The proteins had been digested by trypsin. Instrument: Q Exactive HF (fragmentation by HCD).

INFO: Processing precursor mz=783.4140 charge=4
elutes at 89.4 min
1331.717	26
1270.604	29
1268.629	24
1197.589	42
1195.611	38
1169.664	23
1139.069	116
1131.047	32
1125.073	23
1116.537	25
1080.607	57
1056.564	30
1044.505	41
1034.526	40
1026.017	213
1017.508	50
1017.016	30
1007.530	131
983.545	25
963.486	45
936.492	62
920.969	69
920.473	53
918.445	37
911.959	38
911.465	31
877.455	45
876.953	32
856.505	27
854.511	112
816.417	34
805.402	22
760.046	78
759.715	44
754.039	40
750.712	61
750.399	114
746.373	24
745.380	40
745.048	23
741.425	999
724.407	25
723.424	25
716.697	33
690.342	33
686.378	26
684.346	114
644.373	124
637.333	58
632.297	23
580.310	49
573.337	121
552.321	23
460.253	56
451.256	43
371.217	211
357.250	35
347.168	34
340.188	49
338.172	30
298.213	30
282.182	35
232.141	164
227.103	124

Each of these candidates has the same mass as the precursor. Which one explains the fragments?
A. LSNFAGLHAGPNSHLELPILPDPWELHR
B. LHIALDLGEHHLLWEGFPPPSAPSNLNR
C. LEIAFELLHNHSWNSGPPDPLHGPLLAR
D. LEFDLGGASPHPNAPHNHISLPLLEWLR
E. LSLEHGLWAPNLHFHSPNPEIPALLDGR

Choice E (LSLEHGLWAPNLHFHSPNPEIPALLDGR).

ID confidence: 0.99
Fragment matches: 232.141 y2 +GR | 347.168 y3 +D | 460.253 y4 +L | 573.337 y5 +L | 644.373 y6 +A | 741.425 y7 +P | 371.217 y7 2+ | 854.511 y8 +I | 983.545 y9 +E | 1080.607 y10 +P | 580.310 b5 | 637.333 b6 +G | 936.492 b8 +LW | 1007.530 b9 +A | 1331.717 b12 +PNL | 876.953 b15 2+ +HFH | 920.473 b16 2+ +S | 1026.017 b18 2+ +PN | 684.346 b18 3+ | 716.697 b19 3+ +P | 1139.069 b20 2+ +E | 759.715 b20 3+ | 1195.611 b21 2+ +I | 723.424 y7-H2O | 724.407 y7-NH3 | 911.465 b16-H2O 2+ | 911.959 b16-NH3 2+ | 1017.016 b18-H2O 2+ | 1017.508 b18-NH3 2+ | 227.103 int PE | 282.182 int IPA | 298.213 int ALL | 340.188 int PEI | 746.373 int PNLHFH | 760.046 b20 3+ isotope | 877.455 b15 2+ isotope | 920.969 b16 2+ isotope